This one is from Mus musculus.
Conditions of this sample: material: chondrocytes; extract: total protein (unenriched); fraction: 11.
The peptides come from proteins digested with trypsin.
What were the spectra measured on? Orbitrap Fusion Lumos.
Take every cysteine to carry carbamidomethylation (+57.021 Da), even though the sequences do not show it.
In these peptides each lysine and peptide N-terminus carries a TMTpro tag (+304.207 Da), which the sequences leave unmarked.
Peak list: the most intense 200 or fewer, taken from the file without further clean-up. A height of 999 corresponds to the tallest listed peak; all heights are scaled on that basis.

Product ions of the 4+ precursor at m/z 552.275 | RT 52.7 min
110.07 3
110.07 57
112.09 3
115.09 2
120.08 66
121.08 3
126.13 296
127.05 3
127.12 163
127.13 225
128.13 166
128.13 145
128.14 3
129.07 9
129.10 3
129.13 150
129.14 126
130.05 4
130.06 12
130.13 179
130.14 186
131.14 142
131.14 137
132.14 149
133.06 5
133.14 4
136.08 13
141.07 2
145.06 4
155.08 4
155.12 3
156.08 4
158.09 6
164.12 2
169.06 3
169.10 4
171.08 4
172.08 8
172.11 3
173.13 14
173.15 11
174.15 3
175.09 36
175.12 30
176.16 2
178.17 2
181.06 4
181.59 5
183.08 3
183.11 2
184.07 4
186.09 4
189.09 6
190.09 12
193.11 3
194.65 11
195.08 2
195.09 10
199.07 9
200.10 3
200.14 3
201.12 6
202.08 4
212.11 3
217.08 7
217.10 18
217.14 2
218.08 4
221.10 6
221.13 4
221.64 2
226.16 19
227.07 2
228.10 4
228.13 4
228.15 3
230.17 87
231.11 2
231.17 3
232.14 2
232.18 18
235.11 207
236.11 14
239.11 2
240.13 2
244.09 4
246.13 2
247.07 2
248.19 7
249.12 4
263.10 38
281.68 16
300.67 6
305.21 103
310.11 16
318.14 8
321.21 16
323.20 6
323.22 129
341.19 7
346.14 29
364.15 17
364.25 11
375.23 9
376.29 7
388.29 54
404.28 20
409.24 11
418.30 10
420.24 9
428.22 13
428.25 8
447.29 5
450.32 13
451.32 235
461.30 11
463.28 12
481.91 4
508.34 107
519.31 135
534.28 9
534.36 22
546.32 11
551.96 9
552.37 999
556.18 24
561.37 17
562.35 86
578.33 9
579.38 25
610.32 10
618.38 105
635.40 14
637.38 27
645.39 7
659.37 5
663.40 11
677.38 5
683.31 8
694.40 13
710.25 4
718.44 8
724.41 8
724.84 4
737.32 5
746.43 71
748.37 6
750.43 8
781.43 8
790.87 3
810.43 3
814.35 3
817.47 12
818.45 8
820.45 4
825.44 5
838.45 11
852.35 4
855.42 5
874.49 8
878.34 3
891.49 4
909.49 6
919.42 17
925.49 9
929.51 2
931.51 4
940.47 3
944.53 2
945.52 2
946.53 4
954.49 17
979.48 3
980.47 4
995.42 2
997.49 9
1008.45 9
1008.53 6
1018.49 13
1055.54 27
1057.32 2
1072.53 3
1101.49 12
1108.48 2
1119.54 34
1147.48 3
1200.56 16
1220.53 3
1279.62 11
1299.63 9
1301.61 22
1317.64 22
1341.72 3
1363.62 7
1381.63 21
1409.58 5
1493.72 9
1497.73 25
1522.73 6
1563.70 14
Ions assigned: 451.32: y1 +K; 226.16: y1(2+); 579.38: y2 +Q; 694.40: y3 +D; 825.44: y4 +M; 940.47: y5 +D; 997.49: y6 +G; 420.24: b1 +D; 925.49: b6; 1072.53: b7 +M(ox); 1381.63: b10 +HGD; 814.35: b12(2+) +MD; 561.37: y2-H2O; 562.35: y2-NH3; 281.68: y2-NH3(2+); 677.38: y3-NH3; 979.48: y6-H2O; 980.47: y6-NH3; 1008.53: b7-CH4SO; 1317.64: b10-CH4SO; 1363.62: b10-H2O; 1563.70: b12-CH4SO; 310.11: int(HGD); 110.07: Imm-H; 120.08: Imm-F; 305.21: whole tag; 126.13: tag reporter; 127.12: tag reporter; 127.13: tag reporter; 128.13: tag reporter; 128.13: tag reporter; 128.14: tag reporter; 129.13: tag reporter; 129.14: tag reporter; 130.13: tag reporter; 130.14: tag reporter; 131.14: tag reporter; 131.14: tag reporter; 132.14: tag reporter; 133.14: tag reporter; 121.08: Imm-F M+1
Candidate sequences:
- DFTVSAM(ox)HGDMDQK | 0.98
Formula: C81[13C]14H150N20[15N]4O31S2
Calculated monoisotopic mass: 2205.0691 Da
Share of listed intensity explained: 48%
Backbone bonds with an ion: 9 of 13
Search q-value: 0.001
Protein: Eukaryotic initiation factor 4A-I (Eif4a1, P60843)
Species: Mus musculus
Neutral mass: 2205.071 Da
Stretches of unproven order: F2-A6